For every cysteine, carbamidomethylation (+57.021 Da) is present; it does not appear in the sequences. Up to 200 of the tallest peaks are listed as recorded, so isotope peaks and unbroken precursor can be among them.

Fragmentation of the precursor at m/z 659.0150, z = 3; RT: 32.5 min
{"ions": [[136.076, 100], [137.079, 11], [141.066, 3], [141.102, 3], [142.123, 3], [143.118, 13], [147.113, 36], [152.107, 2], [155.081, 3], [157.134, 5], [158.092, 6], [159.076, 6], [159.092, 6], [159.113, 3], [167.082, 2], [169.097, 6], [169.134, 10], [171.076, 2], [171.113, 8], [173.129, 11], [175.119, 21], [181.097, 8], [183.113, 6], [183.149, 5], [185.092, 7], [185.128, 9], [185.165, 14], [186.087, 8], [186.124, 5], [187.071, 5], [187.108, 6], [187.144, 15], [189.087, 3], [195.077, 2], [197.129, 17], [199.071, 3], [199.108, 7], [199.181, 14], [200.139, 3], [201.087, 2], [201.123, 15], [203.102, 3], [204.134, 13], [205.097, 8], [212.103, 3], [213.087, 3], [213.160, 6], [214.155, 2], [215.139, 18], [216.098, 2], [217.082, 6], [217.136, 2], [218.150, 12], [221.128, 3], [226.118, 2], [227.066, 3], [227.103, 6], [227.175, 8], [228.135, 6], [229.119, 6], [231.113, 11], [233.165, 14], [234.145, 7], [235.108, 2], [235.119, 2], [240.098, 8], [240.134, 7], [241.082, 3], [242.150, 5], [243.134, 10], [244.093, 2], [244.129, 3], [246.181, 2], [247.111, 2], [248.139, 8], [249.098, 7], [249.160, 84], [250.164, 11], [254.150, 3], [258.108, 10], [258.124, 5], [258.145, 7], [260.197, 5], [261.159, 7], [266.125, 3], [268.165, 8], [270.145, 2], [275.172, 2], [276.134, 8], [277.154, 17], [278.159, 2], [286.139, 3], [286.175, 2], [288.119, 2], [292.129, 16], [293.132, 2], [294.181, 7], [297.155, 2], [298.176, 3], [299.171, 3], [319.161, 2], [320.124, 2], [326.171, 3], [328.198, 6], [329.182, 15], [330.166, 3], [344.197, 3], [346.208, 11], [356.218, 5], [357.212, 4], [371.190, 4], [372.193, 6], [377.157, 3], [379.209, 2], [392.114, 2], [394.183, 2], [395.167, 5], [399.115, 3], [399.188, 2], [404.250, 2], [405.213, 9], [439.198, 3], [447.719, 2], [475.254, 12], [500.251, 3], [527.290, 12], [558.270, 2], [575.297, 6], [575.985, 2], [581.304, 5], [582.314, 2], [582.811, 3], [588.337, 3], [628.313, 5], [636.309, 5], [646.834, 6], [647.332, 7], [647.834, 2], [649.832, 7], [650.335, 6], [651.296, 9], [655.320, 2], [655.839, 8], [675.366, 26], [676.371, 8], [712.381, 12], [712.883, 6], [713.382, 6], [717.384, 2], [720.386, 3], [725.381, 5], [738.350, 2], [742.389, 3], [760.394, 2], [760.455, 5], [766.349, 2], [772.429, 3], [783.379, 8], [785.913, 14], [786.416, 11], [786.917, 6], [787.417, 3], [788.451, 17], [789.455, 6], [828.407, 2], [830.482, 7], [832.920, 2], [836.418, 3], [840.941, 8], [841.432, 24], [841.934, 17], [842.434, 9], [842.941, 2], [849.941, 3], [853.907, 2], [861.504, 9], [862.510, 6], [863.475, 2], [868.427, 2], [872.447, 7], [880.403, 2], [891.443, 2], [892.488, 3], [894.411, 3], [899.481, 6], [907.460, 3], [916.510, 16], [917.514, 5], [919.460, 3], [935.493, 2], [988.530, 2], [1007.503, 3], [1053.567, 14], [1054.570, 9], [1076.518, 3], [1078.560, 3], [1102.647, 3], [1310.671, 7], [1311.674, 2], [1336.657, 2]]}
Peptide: LYQFIEQHQISLEQAK
Est. probability: 0.99
Mods: none | Measured neutral mass: 1974.023 Da
Ion assignments: 136.076 is Y immonium; 137.079 is Y immonium 13C; 147.113 is y1; 200.139 is y2-H2O; 201.123 is y2-NH3; 214.155 is internal QI-CO; 215.139 is internal IE-CO; 218.150 is y2; 233.165 is internal FI-CO; 240.098 is internal EQ-H2O; 242.150 is internal QI; 243.134 is internal IE; 248.139 is internal QF-CO; 249.160 is a2; 250.164 is a2 13C; 258.108 is internal EQ; 261.159 is internal FI; 266.125 is internal QH; 276.134 is internal QF; 277.154 is b2; 278.159 is b2 13C; 292.129 is internal YQ; 293.132 is internal YQ 13C; 328.198 is y3-H2O; 329.182 is y3-NH3; 330.166 is internal SLE; 346.208 is y3; 371.190 is internal IEQ; 377.157 is internal EQH-H2O; 379.209 is internal HQI; 394.183 is internal QHQ; 395.167 is internal EQH; 405.213 is b3; 439.198 is internal YQF; 475.254 is y4; 527.290 is y9 2+; 582.314 is y10-H2O 2+; 582.811 is y10-H2O 2+ 13C; 588.337 is y5; 646.834 is y11-H2O 2+; 647.332 is y11-NH3 2+; 647.834 is y11-NH3 2+ 13C; 655.839 is y11 2+; 675.366 is y6; 676.371 is y6 13C; 712.381 is y12 2+; 712.883 is y12 2+ 13C; 713.382 is y12 2+ 13C2; 742.389 is b12-NH3 2+; 785.913 is y13 2+; 786.416 is y13 2+ 13C; 786.917 is y13 2+ 13C2; 787.417 is y13 2+ 13C3; 788.451 is y7; 789.455 is y7 13C; 840.941 is y14-H2O 2+; 841.432 is y14-NH3 2+; 841.934 is y14-NH3 2+ 13C; 842.434 is y14-NH3 2+ 13C2; 842.941 is y14-NH3 2+ 13C3; 849.941 is y14 2+; 899.481 is y8-NH3; 916.510 is y8; 917.514 is y8 13C; 1053.567 is y9; 1054.570 is y9 13C; 1310.671 is y11; 1311.674 is y11 13C

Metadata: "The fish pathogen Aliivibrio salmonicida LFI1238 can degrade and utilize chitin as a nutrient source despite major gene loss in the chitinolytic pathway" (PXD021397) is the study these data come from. Biological source: Aliivibrio salmonicida LFI1238. Proteins were digested with trypsin. Measured on Q Exactive (HCD).